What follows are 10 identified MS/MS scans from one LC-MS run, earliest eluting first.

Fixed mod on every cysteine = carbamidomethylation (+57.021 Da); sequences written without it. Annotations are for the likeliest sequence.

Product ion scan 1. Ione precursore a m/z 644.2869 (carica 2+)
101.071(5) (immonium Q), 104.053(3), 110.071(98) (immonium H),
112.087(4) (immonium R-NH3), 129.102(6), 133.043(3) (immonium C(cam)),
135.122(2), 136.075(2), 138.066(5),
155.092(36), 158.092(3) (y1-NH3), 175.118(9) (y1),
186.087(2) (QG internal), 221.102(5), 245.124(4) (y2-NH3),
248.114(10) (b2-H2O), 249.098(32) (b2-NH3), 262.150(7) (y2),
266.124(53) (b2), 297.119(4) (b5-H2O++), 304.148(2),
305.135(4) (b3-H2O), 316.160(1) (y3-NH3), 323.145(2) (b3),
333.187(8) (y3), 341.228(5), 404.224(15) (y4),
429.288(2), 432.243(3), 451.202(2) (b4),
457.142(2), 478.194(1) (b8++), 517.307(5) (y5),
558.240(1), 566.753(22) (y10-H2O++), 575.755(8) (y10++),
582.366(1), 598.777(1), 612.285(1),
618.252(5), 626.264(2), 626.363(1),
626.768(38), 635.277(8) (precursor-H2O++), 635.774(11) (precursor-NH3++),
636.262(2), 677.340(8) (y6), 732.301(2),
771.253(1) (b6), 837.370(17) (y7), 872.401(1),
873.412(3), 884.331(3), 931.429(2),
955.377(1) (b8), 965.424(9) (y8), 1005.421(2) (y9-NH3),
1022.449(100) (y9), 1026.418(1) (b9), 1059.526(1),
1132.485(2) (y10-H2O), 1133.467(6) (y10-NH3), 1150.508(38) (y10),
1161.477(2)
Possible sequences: {"HQGQCCIAASR": "99%"}
Matched intensity: 78%
Backbone bonds with an ion: 10 of 10
From protein: Aldehyde dehydrogenase 1A1 (ALDH1A1, P00352)
Protein positions: 298-308
Residues the ladder does not order: none

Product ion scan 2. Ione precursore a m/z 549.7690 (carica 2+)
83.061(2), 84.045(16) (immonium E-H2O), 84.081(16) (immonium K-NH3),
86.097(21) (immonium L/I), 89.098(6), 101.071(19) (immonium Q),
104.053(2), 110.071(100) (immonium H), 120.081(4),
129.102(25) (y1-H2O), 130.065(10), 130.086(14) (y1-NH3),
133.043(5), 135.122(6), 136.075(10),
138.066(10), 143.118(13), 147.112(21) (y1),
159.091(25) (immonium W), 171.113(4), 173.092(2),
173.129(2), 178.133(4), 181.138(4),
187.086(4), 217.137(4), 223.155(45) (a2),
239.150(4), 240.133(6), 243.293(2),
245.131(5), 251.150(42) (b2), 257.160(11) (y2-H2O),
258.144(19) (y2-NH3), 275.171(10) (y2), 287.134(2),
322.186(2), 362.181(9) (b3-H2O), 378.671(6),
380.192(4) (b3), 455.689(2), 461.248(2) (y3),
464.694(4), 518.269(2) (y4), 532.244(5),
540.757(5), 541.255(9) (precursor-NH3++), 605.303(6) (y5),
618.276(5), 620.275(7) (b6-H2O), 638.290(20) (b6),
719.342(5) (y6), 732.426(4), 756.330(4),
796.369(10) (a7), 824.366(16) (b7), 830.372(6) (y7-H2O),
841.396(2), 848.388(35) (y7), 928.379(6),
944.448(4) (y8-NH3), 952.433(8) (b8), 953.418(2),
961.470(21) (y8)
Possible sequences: {"HLENSGWQK": "99%"}
Matched intensity: 77%
Backbone bonds with an ion: 8 of 8
From protein: Plastin-3 (PLS3, P13797)
Protein positions: 280-288
Residues the ladder does not order: none

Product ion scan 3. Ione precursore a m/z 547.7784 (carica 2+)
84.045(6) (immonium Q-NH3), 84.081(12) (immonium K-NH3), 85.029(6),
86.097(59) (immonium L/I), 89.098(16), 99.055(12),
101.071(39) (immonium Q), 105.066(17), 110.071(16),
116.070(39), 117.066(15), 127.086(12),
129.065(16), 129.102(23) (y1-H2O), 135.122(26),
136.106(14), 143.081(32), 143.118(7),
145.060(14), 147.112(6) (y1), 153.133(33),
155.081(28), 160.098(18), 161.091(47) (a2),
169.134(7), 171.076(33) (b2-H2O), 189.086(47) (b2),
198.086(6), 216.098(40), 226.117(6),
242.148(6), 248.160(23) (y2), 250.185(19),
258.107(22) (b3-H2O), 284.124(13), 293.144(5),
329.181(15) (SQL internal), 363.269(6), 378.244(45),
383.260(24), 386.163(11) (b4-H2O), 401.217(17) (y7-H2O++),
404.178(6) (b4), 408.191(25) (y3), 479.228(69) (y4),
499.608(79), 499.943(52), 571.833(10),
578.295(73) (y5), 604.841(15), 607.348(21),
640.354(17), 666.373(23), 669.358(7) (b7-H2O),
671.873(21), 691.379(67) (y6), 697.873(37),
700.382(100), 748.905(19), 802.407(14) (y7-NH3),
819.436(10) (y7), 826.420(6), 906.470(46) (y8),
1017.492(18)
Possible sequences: {"STSQLVACTK": "99%"}
Matched intensity: 43%
Backbone bonds with an ion: 8 of 9
From protein: Talin-1 (TLN1, Q9Y490)
Protein positions: 712-721
Residues the ladder does not order: S1-T2

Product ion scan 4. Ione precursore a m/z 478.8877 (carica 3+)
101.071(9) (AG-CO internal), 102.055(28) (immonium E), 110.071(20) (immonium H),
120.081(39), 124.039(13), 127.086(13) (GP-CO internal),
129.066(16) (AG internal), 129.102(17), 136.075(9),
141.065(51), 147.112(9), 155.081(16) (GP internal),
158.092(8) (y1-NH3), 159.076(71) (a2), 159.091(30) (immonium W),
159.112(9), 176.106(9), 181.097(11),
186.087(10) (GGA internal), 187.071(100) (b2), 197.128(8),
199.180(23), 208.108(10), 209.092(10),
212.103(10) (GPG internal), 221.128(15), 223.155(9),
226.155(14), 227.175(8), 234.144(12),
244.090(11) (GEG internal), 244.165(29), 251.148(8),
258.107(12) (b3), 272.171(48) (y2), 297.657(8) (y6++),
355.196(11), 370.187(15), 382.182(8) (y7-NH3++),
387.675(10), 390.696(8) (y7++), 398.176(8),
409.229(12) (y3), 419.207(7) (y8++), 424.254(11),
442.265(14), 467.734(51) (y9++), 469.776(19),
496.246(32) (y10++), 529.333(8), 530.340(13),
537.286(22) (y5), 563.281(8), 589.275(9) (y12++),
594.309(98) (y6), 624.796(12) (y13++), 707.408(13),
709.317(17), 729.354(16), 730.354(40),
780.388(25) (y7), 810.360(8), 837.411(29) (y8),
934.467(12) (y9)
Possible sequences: {"GEAGEGPGWGGAHPR": "99%"}
Matched intensity: 58%
Backbone bonds with an ion: 10 of 14
From protein: Valine--tRNA ligase (VARS1, P26640)
Protein positions: 25-39
Residues the ladder does not order: G1-E2, G4-E5, G11-A12, P14-R15

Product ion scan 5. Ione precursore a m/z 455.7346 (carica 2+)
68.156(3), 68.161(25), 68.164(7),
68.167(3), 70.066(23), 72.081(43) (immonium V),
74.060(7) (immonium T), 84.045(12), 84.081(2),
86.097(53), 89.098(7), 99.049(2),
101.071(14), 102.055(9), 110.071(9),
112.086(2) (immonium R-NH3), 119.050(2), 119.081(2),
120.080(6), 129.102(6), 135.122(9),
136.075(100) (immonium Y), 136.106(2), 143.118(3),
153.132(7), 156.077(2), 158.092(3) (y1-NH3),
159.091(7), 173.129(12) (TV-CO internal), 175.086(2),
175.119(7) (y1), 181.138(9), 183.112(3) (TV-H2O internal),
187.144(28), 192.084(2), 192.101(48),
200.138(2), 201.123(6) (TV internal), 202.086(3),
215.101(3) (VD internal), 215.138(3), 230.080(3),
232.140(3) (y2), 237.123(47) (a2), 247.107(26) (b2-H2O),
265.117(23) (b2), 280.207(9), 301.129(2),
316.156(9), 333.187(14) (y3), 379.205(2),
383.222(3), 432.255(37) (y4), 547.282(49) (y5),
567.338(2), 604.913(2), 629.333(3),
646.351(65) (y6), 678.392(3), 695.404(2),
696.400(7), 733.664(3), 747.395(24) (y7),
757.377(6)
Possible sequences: {"YTVDVTGR": "99%"}
Matched intensity: 56%
Backbone bonds with an ion: 7 of 7
From protein: Neuroblast differentiation-associated protein AHNAK (AHNAK, Q09666)
Protein positions: 160-167
Residues the ladder does not order: none

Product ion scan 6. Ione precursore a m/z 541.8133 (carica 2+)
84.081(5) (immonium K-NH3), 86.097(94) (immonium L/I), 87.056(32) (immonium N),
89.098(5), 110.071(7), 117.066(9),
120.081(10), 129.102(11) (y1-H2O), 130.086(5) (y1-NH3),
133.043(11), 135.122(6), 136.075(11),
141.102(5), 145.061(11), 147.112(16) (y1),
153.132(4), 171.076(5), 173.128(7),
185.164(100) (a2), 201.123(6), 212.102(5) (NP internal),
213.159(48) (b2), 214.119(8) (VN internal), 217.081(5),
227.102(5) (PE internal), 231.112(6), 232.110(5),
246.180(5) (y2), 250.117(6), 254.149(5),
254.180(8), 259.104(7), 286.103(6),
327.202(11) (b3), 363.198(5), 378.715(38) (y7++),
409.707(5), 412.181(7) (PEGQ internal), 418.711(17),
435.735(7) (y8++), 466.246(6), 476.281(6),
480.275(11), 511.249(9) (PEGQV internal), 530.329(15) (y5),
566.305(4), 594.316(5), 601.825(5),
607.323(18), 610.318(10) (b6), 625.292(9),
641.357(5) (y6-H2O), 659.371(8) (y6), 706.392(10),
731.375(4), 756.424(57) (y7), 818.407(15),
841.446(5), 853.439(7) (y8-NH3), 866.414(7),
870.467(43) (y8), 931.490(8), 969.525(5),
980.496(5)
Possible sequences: {"LVNPEGQVVK": "99%"}
Matched intensity: 65%
Backbone bonds with an ion: 7 of 9
From protein: Probable glutathione peroxidase 8 (GPX8, Q8TED1)
Protein positions: 170-179
Residues the ladder does not order: L1-V2, Q7-V8

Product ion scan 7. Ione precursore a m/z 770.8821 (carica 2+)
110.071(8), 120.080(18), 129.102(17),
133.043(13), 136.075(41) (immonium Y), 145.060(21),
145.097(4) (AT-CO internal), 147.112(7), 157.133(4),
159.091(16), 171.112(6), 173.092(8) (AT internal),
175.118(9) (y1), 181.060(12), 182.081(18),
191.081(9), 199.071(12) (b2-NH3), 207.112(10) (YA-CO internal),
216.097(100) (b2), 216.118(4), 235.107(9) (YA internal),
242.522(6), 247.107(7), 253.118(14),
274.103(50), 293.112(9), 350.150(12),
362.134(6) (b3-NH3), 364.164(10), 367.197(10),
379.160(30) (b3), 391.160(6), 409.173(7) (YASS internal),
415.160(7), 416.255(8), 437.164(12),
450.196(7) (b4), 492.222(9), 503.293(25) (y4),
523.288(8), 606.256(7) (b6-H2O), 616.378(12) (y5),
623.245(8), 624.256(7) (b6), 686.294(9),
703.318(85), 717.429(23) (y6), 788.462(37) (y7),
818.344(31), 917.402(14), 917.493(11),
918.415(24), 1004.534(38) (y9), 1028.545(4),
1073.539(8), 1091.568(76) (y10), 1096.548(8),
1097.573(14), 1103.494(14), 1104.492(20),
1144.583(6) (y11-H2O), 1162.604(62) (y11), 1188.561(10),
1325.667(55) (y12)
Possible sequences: {"SQYASSEATISQLR": "99%"}
Matched intensity: 50%
Backbone bonds with an ion: 10 of 13
From protein: Early endosome antigen 1 (EEA1, Q15075)
Protein positions: 260-273
Residues the ladder does not order: S1-Q2, S11-L13

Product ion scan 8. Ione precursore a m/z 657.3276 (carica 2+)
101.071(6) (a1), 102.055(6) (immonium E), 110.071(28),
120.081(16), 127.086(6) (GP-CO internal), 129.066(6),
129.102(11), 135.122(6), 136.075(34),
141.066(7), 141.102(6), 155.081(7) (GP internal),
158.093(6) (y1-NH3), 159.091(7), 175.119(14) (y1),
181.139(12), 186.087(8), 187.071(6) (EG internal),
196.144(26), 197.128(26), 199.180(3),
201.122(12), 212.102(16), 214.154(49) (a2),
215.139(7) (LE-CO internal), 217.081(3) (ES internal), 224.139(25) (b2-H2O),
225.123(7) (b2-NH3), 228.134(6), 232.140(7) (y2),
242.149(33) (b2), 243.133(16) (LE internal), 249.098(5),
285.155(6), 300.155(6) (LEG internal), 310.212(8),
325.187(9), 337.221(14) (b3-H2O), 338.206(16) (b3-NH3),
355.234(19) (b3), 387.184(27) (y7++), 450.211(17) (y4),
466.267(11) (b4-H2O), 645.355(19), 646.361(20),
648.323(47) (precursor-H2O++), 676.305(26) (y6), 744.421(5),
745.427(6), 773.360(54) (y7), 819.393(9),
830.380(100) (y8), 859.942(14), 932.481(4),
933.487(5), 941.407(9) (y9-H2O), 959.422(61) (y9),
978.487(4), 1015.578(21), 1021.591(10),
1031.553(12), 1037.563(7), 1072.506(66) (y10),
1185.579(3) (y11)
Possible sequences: {"QLLEGPPESMGR": "99%"}
Matched intensity: 63%
Backbone bonds with an ion: 9 of 11
From protein: Rab GDP dissociation inhibitor alpha (GDI1, P31150)
Protein positions: 57-68
Residues the ladder does not order: P7-E8, S9-M10

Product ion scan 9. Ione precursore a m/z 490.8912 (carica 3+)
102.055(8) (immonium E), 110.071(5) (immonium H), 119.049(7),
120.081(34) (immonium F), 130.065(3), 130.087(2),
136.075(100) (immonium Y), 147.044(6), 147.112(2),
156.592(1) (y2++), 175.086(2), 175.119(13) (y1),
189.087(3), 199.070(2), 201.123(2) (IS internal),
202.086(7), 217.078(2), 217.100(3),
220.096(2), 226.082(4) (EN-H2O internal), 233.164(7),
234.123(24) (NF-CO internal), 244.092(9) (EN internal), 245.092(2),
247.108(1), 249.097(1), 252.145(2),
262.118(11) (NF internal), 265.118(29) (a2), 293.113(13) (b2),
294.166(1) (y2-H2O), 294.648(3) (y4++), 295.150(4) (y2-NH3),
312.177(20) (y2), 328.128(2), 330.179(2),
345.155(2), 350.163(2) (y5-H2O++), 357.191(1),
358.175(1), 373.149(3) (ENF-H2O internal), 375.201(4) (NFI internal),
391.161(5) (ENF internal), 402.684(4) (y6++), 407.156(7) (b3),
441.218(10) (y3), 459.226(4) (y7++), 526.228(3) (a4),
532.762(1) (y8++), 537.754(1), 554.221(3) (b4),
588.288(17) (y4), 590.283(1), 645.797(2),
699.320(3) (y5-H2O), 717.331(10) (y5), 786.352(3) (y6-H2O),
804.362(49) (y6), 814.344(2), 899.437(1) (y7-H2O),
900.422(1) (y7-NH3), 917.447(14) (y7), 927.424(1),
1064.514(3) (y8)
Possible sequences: {"YENFISEFEHR": "99%"}
Matched intensity: 86%
Backbone bonds with an ion: 9 of 10
From protein: 26S proteasome non-ATPase regulatory subunit 13 (PSMD13, Q9UNM6)
Protein positions: 60-70
Residues the ladder does not order: Y1-E2

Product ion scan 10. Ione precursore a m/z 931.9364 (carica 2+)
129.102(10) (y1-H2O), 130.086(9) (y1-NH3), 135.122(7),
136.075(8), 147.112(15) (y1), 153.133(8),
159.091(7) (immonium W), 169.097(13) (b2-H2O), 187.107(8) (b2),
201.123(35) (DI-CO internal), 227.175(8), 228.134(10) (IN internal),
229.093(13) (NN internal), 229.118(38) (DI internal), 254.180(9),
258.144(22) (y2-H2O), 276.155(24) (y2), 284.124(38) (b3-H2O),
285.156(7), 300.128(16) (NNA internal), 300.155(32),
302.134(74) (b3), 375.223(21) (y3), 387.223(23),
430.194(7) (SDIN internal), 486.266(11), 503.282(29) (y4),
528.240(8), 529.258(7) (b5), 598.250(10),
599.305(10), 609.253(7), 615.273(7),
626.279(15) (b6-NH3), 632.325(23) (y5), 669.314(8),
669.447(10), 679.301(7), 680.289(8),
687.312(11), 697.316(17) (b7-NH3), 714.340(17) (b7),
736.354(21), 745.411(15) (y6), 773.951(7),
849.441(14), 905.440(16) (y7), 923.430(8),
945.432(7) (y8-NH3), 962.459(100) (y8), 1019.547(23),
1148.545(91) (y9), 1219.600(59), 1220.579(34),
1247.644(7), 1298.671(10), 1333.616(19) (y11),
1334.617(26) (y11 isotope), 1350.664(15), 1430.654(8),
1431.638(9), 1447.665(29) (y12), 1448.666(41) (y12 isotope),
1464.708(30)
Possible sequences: {"VSDINNAWGCLEQVEK selected as M+1": "90%"}
Matched intensity: 65%
Backbone bonds with an ion: 13 of 15
From protein: Alpha-actinin-1 (ACTN1, P12814)
Protein positions: 361-376
Residues the ladder does not order: V1-S2, N6-A7

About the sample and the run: The sample originates from Homo sapiens. Sample details: strain: HCA2-hTert; material: primary fibroblasts; genotype: ATG7 knockout; treatment: heavy SILAC labeling (13C6 Arg, 13C6 Lys); time: 2 days of labeling; medium: SILAC MEM with 15% dialyzed FBS; setting: confluent quiescent culture. Spectra were acquired by HCD fragmentation.